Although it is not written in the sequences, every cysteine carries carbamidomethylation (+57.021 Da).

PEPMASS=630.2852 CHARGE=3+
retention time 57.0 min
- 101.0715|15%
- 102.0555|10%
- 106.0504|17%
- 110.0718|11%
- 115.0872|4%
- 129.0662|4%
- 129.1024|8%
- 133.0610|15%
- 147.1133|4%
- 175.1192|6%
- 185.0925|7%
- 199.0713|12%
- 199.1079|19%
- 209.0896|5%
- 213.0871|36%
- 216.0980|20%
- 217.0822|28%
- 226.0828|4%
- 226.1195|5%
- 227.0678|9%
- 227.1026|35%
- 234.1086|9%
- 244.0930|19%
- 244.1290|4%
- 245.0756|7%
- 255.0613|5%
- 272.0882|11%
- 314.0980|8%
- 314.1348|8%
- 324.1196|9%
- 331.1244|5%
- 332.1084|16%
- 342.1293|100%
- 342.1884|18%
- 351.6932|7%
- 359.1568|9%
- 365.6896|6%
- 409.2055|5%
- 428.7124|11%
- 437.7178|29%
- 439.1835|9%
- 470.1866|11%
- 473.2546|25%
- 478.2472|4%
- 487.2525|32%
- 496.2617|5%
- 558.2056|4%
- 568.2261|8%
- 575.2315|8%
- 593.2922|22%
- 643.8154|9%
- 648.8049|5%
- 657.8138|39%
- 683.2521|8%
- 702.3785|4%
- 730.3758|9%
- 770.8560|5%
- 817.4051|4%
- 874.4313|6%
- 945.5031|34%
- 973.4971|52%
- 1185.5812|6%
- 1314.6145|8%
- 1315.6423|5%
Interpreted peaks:
106.05 → y1
234.11 → y2
575.23 → y5
342.19 → b3
496.26 → b5
730.38 → b7
365.69 → b7²⁺
817.41 → b8
409.21 → b8²⁺
874.43 → b9
437.72 → b9²⁺
973.50 → b10
487.25 → b10²⁺
1185.58 → b12
593.29 → b12²⁺
1314.61 → b13
657.81 → b13²⁺
770.86 → b15²⁺
216.10 → y2-H2O
217.08 → y2-NH3
331.12 → y3-H2O
332.11 → y3-NH3
558.21 → y5-NH3
478.25 → b5-H2O
428.71 → b9-H2O²⁺
648.80 → b13-H2O²⁺
702.38 → a7
945.50 → a10
185.09 → int PD-CO
199.11 → int EP-CO
213.09 → int PD
226.12 → int SGV-H2O
227.07 → int DE-H2O
227.10 → int EP
244.09 → int DQ
244.13 → int SGV
245.08 → int DE
324.12 → int PDE-H2O
342.13 → int PDE
439.18 → int PDEP
470.19 → int PEDQ
568.23 → int PDEPE
683.25 → int PDEPED
101.07 → Q immonium
102.06 → E immonium
110.07 → H immonium
Candidate: ANRPGPHSGVPDEPEDQS
Estimated confidence: 0.99
Modifications: none
Elemental formula: C77H117N25O31
Theoretical neutral mass: 1887.8347 Da
Precursor error: -0.5 ppm
Share of listed intensity explained: 83%
From protein: Ribosome-binding factor A (rbfA, Q7WHG3)
Location: 116-133
Species: Bordetella bronchiseptica

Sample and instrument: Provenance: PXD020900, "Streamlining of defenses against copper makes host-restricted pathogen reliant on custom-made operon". Species: Bordetella bronchiseptica. Sample details: material: cells; medium: Stainer-Scholte medium. The proteins were cleaved with trypsin. Instrument used: Q Exactive.